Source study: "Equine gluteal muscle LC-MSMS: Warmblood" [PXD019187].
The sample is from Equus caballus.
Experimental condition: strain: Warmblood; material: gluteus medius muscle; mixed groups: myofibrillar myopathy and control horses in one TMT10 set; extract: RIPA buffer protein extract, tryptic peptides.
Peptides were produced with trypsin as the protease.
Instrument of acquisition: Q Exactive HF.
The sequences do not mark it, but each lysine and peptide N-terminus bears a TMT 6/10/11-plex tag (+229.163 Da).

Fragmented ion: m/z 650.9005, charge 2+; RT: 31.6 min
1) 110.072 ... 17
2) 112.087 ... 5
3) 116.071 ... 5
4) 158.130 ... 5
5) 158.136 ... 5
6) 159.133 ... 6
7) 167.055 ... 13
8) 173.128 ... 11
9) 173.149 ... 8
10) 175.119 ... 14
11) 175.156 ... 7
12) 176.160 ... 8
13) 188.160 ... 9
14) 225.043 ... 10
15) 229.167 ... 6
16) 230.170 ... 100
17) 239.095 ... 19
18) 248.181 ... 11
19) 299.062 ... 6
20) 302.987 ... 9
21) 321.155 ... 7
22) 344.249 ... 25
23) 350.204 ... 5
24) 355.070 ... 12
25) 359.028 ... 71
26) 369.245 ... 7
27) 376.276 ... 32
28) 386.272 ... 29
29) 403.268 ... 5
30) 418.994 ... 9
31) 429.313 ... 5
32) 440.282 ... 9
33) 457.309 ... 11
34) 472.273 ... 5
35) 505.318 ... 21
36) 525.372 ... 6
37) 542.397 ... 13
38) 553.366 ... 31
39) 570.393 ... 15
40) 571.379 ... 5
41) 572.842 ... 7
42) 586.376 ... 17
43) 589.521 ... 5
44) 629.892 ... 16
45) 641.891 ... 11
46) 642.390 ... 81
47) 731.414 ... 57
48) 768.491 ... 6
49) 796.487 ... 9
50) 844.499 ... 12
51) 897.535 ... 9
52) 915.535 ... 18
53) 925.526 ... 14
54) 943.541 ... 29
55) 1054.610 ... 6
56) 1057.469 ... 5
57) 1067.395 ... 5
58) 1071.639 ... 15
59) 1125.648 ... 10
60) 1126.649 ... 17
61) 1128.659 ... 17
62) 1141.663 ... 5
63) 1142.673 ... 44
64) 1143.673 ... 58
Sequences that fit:
1. RAIPEEK (confident)
Modified residues: only the fixed ones
Chemical formula: C52[13C]8H103N13[15N]2O16
Calculated monoisotopic mass: 1299.7916 Da
Intensity explained: 45%
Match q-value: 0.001
Order not fixed by the main ion series: P4-E5
Peak assignments: 112.087 -> imm R-NH3 | 230.170 -> cleaved tag | 376.276 -> y1 | 386.272 -> b1 | 429.313 -> a2 | 440.282 -> b2-NH3 | 457.309 -> b2 | 505.318 -> y2 | 542.397 -> a3 | 553.366 -> b3-NH3 | 570.393 -> b3 | 642.390 -> precursor-NH3(2+) | 731.414 -> y4 | 768.491 -> a5 | 796.487 -> b5 | 844.499 -> y5 | 897.535 -> a6 | 915.535 -> y6 | 925.526 -> b6